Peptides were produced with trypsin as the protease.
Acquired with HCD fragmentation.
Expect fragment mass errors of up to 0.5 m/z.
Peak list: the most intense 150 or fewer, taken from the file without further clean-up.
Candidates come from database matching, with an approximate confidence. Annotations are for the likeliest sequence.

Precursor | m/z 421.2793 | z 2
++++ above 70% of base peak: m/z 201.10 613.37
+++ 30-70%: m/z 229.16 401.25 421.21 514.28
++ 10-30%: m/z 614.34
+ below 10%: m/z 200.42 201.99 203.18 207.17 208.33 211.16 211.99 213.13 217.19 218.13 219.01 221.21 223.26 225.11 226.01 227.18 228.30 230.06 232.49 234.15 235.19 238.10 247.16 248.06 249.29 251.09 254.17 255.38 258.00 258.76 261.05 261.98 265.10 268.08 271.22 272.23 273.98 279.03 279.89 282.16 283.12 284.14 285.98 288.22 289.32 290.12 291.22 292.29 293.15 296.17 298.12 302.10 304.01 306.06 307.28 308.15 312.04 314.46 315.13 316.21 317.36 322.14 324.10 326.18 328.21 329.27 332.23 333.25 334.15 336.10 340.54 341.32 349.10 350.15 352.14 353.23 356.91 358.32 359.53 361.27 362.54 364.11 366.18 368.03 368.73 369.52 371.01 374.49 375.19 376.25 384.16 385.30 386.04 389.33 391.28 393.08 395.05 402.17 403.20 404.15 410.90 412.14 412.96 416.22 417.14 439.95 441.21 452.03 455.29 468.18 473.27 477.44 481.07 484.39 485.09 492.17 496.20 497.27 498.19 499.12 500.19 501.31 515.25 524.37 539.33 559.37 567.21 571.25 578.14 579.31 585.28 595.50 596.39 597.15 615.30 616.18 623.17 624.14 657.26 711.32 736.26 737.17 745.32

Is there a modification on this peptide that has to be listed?
Nope.

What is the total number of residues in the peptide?
Residues: 7.

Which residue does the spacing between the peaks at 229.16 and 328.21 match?
A residue mass of 99.07, that of valine (V), matches the observed gap of 99.05.

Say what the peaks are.
288.22 -> y2 +LR; 401.25 -> y3 +L; 514.28 -> y4 +I; 613.37 -> y5 +V; 307.28 -> y5++; 229.16 -> b2 +DI; 328.21 -> b3 +V; 271.22 -> y2-NH3; 384.16 -> y3-NH3; 201.10 -> a2; 402.17 -> y3 M+1; 515.25 -> y4 M+1; 614.34 -> y5 M+1

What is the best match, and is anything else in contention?
DIVILLR, confident

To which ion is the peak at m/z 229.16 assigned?
m/z 229.16 = b2; the first 2 residues (DI), charge 1+.

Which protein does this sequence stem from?
ATP-dependent helicase/nuclease subunit A (addA, P23478), residues 584 to 590.

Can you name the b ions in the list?
b2 and b3.